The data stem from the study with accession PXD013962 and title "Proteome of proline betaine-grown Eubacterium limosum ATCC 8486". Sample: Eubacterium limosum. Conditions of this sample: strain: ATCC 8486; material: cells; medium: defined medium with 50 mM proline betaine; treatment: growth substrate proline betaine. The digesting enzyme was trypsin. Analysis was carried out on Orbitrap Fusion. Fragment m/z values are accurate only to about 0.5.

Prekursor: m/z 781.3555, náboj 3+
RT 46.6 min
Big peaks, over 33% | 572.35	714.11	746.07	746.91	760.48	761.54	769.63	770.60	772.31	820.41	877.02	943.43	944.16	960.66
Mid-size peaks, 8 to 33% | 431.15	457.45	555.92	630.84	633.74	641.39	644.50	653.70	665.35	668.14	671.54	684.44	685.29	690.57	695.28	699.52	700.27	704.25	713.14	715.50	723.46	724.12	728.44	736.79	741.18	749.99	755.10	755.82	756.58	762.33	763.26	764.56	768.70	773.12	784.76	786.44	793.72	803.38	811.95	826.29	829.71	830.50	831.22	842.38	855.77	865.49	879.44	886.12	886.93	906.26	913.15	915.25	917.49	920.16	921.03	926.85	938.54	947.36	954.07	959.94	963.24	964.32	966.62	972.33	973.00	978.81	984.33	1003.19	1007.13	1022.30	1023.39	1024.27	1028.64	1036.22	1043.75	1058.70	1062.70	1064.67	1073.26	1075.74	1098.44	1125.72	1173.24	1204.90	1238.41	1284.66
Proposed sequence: GYMTTVHAYTGDQMTLDGPQR (0.99)
Cleavages seen: 5 of 20 | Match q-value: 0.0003 | From protein: Glyceraldehyde-3-phosphate dehydrogenase (gap, A0AAC9QQJ1) | Residues: 174-194 | Species: Eubacterium limosum | Observed mass: 2341.045 Da | Residues whose order the peaks leave open: G1-Q13, G18-R21
Annotation: 457.45 (y4), 572.35 (y5), 685.29 (y6), 786.44 (y7), 917.49 (y8), 943.43 (b17^2), 772.31 (b7-H2O), 820.41 (b15-H2O^2), 877.02 (b16-H2O^2), 886.12 (b16^2 or y16-H2O^2), 773.12 (b7-H2O iso1)